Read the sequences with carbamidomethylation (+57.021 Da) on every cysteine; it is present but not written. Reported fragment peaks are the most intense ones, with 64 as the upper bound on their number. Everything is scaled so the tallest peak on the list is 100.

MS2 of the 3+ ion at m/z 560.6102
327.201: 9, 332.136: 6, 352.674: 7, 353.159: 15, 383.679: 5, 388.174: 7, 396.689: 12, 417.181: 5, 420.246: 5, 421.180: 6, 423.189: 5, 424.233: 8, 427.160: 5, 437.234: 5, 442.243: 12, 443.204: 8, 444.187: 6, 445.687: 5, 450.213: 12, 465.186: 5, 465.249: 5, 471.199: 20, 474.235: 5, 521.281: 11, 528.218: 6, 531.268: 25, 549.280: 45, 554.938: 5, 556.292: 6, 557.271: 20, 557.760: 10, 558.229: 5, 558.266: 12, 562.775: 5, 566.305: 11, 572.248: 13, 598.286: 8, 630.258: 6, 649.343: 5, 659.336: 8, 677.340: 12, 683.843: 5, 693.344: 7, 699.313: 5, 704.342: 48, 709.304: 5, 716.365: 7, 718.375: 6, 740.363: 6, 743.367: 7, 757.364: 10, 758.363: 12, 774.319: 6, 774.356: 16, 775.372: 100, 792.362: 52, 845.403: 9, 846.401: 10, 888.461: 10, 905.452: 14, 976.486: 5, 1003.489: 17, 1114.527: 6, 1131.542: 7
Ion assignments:
442.243 y4
557.271 y5
704.342 y6
352.674 y6++
775.372 y7
888.461 y8
1003.489 y9
1131.542 y10
743.367 y14++
353.159 b4
450.213 b5
549.280 b6
677.340 b7
792.362 b8
396.689 b8++
905.452 b9
976.486 b10
424.233 y4-H2O
757.364 y7-H2O
1114.527 y10-NH3
557.760 y10-NH3++
683.843 y13-H2O++
531.268 b6-H2O
659.336 b7-H2O
774.356 b8-H2O
388.174 b8-NH3++
758.363 b15-H2O++
649.343 a7
554.938 p-NH3+++
471.199 internal AFDH
558.266 y10-NH3++ 13C
Call: GHTGPVQDIAFDHTGK
Conf.: favoured, 75%
Other possibilities: -
Measured neutral mass: 1678.809 Da

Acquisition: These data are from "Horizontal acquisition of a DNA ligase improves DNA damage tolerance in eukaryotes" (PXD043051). Sample origin: Adineta vaga. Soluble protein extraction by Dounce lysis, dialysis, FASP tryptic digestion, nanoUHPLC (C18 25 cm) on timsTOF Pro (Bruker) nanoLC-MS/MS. Recorded for this sample: material: whole animal soluble protein extract. Proteins were proteolysed with trypsin. Data were collected on timsTOF Pro.